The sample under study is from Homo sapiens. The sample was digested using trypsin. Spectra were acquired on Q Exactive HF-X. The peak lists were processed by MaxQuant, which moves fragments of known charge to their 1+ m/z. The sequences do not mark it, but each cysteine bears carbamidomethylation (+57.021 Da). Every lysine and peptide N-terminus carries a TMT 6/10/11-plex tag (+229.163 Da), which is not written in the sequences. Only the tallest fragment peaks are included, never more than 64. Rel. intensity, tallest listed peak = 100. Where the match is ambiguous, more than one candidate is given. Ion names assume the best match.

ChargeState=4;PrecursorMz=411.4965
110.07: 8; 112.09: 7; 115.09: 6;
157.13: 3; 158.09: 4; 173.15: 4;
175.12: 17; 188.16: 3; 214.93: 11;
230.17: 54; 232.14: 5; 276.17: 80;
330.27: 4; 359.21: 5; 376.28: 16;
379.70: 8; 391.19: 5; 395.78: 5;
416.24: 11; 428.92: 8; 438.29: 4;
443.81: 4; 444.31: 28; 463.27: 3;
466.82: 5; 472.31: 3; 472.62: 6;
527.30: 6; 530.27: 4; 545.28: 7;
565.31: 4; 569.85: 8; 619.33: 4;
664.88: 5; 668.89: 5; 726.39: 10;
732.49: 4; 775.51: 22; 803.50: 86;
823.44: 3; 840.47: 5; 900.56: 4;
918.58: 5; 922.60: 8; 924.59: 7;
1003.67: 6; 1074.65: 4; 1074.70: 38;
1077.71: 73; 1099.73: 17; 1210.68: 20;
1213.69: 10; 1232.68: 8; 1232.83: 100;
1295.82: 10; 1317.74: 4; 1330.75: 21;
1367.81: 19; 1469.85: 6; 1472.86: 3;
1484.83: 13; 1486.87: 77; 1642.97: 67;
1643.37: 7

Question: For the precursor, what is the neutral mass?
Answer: Neutral mass: 1641.957 Da; formula: (m/z − 1.00728) × 4.

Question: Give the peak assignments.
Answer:
  112.09 imm R-17
  158.09 y1-17
  175.12 y1
  230.17 tag ion
  276.17 y2
  359.21 b1
  391.19 y3
  428.92 y9^3
  530.27 y4-17
  565.31 int. PPVRD
  726.39 y6-17
  775.51 a3
  803.50 b3
  823.44 y7-17
  840.47 y7
  900.56 b4
  1367.81 b8
  1642.97 p

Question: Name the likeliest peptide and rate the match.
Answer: ESKPPVRDTR
Estimated probability: 0.99